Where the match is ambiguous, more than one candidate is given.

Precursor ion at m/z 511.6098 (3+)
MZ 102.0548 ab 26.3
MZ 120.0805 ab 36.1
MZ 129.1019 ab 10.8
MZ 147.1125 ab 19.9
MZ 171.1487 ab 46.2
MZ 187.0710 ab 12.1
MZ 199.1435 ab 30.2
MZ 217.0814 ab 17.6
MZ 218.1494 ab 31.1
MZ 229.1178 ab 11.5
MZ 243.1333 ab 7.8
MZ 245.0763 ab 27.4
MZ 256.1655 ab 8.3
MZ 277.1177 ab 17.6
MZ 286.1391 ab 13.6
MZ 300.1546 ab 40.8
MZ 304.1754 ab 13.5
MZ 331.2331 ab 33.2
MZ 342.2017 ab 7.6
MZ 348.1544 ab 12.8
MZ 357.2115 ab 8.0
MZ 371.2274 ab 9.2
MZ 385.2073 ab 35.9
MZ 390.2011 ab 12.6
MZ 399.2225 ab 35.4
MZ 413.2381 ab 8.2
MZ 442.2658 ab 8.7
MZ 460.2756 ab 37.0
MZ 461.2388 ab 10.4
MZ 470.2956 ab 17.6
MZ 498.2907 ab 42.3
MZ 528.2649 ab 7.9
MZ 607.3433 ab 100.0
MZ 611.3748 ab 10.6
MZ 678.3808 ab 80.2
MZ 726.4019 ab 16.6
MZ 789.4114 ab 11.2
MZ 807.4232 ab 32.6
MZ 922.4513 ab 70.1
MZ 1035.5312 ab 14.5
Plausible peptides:
  VVGELLDEAFELAK: 99%
Modifications: none | Elemental formula: C70H113N15O23 | Theoretical neutral mass: 1531.8134 Da | Precursor mass error: -3.8 ppm | Neutral mass: 1531.808 Da | Order taken from the database: none
Marked peaks:
| m/z | ion |
|---|---|
| 102.0548 | imm E |
| 120.0805 | imm F |
| 129.1019 | y1-H2O |
| 147.1125 | y1 |
| 171.1487 | a2 |
| 187.0710 | int. GE |
| 199.1435 | b2 |
| 217.0814 | int. DE-CO |
| 218.1494 | y2 |
| 229.1178 | int. LD |
| 243.1333 | int. EL |
| 245.0763 | int. DE |
| 256.1655 | b3 |
| 277.1177 | int. FE |
| 286.1391 | int. VGE |
| 300.1546 | int. GEL |
| 304.1754 | y5^2 |
| 331.2331 | y3 |
| 342.2017 | int. LLD |
| 348.1544 | int. EAF |
| 357.2115 | a4 |
| 385.2073 | b4 |
| 390.2011 | int. FEL |
| 399.2225 | int. VGEL |
| 413.2381 | int. GELL |
| 442.2658 | y4-H2O |
| 460.2756 | y4 |
| 461.2388 | int. AFEL |
| 470.2956 | a5 |
| 498.2907 | b5 |
| 607.3433 | y5 |
| 611.3748 | b6 |
| 678.3808 | y6 |
| 726.4019 | b7 |
| 789.4114 | y7-H2O |
| 807.4232 | y7 |
| 922.4513 | y8 |
| 1035.5312 | y9 |

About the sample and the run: Species: Homo sapiens. Conditions of this sample: clinical group: histologically normal; time: adult; material: liver; extract: basic reversed-phase peptide fractionation; method: basic reversed-phase fractionation, LTQ Orbitrap Velos; fraction: 17. Digestion enzyme: trypsin. The experiment used HCD for fragmentation.